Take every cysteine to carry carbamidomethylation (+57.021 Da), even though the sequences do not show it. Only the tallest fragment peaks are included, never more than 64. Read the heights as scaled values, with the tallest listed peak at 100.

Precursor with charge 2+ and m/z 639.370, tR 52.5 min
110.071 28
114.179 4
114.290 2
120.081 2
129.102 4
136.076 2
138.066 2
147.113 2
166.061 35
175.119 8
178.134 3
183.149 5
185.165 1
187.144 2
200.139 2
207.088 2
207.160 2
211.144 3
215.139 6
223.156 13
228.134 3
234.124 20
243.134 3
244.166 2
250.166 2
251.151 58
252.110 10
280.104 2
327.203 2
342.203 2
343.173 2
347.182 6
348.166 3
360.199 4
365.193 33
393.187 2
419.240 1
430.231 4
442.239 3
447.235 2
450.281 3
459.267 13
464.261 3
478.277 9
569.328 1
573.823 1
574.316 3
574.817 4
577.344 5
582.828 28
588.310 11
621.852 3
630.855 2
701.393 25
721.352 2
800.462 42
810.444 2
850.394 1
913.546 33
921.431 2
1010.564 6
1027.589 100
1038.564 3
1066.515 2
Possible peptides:
1. IHNIVLEVGQR, very strong
PTMs: none
Calculated mass: 1276.7252 Da
Backbone bonds with an ion: 9 of 10
Neutral mass: 1276.725 Da
Order not shown by the fragments: G9-Q10
Labelled peaks:
110.07 imm H
175.12 y1
200.14 int(NI-CO)
215.14 int(LE-CO)
223.16 a2
228.13 int(NI)
243.13 int(LE)
251.15 b2
252.11 int(HN)
327.20 int(NIV)
342.20 int(VLE)
343.17 y3-NH3
347.18 b3-H2O
348.17 b3-NH3
360.20 y3
365.19 b3
442.24 y4-NH3
450.28 a4
459.27 y4
464.26 int(HNIV)
478.28 b4
573.82 y10-H2O^2+
574.32 y10-NH3^2+
574.82 y10-NH3^2+ 13C
577.34 b5
582.83 y10^2+
588.31 y5
630.86 prec-NH3^2+
701.39 y6
800.46 y7
913.55 y8
1010.56 y9-NH3
1027.59 y9

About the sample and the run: The proteins were cleaved with trypsin. These are HCD spectra acquired on Orbitrap Exploris 480.